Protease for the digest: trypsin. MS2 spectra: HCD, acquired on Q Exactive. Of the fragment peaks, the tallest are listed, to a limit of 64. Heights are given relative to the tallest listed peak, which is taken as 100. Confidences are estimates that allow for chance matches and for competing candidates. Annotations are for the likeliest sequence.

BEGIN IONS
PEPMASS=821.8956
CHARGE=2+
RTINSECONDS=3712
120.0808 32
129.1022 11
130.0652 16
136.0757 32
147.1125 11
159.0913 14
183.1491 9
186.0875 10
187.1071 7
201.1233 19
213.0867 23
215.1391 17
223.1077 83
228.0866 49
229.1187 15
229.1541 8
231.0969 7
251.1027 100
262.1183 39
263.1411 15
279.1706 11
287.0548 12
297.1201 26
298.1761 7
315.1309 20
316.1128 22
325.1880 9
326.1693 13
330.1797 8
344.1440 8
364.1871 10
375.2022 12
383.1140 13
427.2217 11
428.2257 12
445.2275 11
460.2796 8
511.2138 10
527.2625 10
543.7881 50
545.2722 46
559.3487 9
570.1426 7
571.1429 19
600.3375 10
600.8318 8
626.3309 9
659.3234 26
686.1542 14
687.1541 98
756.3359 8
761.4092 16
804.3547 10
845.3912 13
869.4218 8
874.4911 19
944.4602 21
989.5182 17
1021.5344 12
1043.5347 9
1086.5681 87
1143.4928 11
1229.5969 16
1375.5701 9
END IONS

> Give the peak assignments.
147.1125 y1+ +K, 545.2722 y4+ +PWD, 659.3234 y5+ +N, 845.3912 y6+ +W, 944.4602 y7+ +V, 1043.5347 y8+ +V, 1229.5969 y10+ +DA, 315.1309 b3+ +EGQ, 129.1022 y1-H2O+, 527.2625 y4-H2O+, 297.1201 b3-H2O+, 511.2138 b5-H2O+, 159.0913 Imm-W

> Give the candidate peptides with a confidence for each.
EGQVDAVVWNPWDK
Probability: 99%
Runners-up: n/a

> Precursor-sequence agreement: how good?
The error is -1.3 ppm relative to the theoretical m/z of 821.8966.

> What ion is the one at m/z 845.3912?
The peak at m/z 845.3912 comes from y6+, that is, the last 6 residues (WNPWDK), charge 1+.

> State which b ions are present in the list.
b3.